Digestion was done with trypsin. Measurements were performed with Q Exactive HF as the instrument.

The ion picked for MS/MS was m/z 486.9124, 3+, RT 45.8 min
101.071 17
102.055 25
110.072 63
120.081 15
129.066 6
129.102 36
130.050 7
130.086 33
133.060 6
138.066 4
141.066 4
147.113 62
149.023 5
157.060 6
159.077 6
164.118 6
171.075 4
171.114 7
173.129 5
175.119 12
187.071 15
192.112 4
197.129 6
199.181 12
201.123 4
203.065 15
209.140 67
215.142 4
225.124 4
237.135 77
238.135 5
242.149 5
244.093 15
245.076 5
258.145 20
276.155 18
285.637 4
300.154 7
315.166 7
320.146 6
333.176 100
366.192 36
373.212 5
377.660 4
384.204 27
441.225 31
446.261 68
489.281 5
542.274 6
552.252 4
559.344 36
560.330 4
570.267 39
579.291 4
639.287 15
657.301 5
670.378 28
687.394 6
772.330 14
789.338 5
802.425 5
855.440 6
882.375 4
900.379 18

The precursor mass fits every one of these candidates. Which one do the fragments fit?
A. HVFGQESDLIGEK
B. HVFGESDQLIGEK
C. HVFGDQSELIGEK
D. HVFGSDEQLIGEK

B, that is, HVFGESDQLIGEK.

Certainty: 99%
What each peak is:
ion	m/z
Imm-Q	101.071
Imm-E	102.055
Imm-H	110.072
Imm-F	120.081
y1-H2O	129.102
y1-NH3	130.086
y1	147.113
internal-GE-CO	159.077
internal-IG	171.114
internal-GE	187.071
internal-SD	203.065
a2	209.140
b2	237.135
internal-QL	242.149
internal-DQ	244.093
y2-H2O	258.145
y2	276.155
b5++	285.637
internal-IGE	300.154
y3-H2O	315.166
b6-H2O++	320.146
y3	333.176
b3-H2O	366.192
b7-H2O++	377.660
b3	384.204
b4	441.225
y4	446.261
a5	542.274
b5-H2O	552.252
y5	559.344
b5	570.267
b6-H2O	639.287
b6	657.301
y6-NH3	670.378
y6	687.394
b7	772.330
y7	802.425
b8-H2O	882.375
b8	900.379